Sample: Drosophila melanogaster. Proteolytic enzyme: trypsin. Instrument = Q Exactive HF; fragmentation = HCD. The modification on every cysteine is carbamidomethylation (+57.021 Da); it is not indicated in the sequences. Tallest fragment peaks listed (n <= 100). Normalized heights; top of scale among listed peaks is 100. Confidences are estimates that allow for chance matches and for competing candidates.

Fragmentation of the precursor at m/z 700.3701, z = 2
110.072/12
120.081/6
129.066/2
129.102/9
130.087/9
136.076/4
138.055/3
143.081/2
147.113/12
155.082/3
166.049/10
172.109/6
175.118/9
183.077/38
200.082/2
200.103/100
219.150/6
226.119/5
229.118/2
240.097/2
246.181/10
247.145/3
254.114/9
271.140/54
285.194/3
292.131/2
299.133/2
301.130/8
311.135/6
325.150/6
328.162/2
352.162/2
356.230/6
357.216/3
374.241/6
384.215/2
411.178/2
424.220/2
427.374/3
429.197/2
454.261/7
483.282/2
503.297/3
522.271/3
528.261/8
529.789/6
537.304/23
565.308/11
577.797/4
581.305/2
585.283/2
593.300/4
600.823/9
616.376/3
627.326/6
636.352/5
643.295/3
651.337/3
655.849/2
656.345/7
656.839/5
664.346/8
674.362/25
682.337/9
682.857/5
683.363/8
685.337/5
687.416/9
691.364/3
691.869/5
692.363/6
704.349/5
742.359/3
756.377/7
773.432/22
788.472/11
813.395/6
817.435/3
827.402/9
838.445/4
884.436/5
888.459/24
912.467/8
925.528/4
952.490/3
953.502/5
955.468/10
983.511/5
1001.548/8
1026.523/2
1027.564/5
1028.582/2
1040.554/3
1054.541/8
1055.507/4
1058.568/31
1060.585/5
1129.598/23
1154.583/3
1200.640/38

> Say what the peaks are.
110.072: Imm-H
129.066: internal AG
129.102: y1-H2O
130.087: y1-NH3
136.076: Imm-Y
143.081: internal AA
147.113: y1
172.109: a2
183.077: b2-NH3
200.103: b2
229.118: internal LD
246.181: y2
254.114: b3-NH3
271.140: b3
292.131: internal YQ
301.130: internal HY
325.150: b4-NH3
328.162: internal QAAG
352.162: internal DVH
356.230: y3-H2O
357.216: y3-NH3
374.241: y3
528.261: internal VHYQ
529.789: y9++
537.304: y4
565.308: y10++
600.823: y11++
655.849: y12-H2O++
656.345: y12-NH3++
674.362: y5
691.364: parent-H2O++
773.432: y6
888.459: y7
1001.548: y8
1040.554: y9-H2O
1058.568: y9
1129.598: y10
1200.640: y11

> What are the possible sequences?
* AQAAGLDVHYQVK - almost certain, 99%

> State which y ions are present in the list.
y1, y2, y3, y4, y5, y6, y7, y8, y9, y10 and y11.

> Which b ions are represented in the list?
b2 and b3.

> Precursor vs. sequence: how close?
The calculated m/z is 700.3701, so the error is +0.1 ppm.